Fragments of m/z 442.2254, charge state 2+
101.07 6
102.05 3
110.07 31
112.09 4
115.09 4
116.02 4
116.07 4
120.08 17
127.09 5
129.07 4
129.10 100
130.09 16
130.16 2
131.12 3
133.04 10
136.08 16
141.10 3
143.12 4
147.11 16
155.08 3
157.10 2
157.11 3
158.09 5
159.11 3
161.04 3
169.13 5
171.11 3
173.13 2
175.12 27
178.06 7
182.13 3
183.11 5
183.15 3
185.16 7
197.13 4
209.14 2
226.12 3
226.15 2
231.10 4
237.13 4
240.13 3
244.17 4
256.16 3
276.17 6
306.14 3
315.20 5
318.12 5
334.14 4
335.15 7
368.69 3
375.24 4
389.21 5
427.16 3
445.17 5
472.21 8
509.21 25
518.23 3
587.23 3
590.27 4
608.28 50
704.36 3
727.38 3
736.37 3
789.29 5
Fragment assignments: 175.12 -> y1+ +R, 335.15 -> y2+ +C[+57.0215], 509.21 -> y4+ +SS, 608.28 -> y5+ +V, 736.37 -> y6+ +K, 368.69 -> y6++, 276.17 -> b2+ +FK, 375.24 -> b3+ +V, 157.11 -> y1-H2O+, 158.09 -> y1-NH3+, 318.12 -> y2-NH3+, 590.27 -> y5-H2O+, 315.20 -> int. KVS, 112.09 -> Imm-R-NH3, 120.08 -> Imm-F, 133.04 -> Imm-C(cam)
Proposed sequence: FKVSSC[+57.0215]R, probability 0.99
Calculated mass: 882.4382 Da
Precursor mass error: -2.2 ppm
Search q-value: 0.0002
Order not fixed by the main ion series: none

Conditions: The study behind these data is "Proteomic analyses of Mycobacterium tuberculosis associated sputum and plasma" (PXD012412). Species listed for the study: Mycobacterium tuberculosis and Homo sapiens. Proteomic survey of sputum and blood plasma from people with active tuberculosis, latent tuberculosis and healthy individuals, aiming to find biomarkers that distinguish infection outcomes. The peptides result from digestion with trypsin. The instrument was Q Exactive, and the fragmentation method was HCD.